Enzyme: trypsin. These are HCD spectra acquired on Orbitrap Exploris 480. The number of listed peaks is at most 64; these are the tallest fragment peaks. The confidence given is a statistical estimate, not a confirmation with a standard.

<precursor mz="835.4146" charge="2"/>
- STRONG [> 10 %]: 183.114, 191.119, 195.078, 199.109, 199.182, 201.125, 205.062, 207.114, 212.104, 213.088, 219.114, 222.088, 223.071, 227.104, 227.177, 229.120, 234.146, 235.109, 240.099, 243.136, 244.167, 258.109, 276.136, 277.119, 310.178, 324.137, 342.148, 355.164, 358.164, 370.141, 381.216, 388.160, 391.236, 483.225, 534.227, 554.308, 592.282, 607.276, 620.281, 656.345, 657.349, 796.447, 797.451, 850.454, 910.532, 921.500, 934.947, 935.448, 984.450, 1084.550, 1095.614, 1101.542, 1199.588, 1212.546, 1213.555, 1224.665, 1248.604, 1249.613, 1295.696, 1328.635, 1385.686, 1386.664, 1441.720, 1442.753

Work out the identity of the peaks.
* 201.125 = a2
* 229.120 = b2
* 244.167 = y2
* 391.236 = y3
* 850.454 = y7
* 921.500 = y8
* 1084.550 = y9
* 1199.588 = y10
* 1328.635 = y11
* 1441.720 = y12

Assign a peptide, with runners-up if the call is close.
EVLEDYASMQLFPK
ID confidence: high, 98%

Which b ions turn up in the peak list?
b2.

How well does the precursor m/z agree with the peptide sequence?
The expected m/z is 835.4107, making the error +4.6 ppm.

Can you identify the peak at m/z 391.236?
m/z 391.236 is labelled y3, which refers to the last 3 residues (FPK), charge 1+.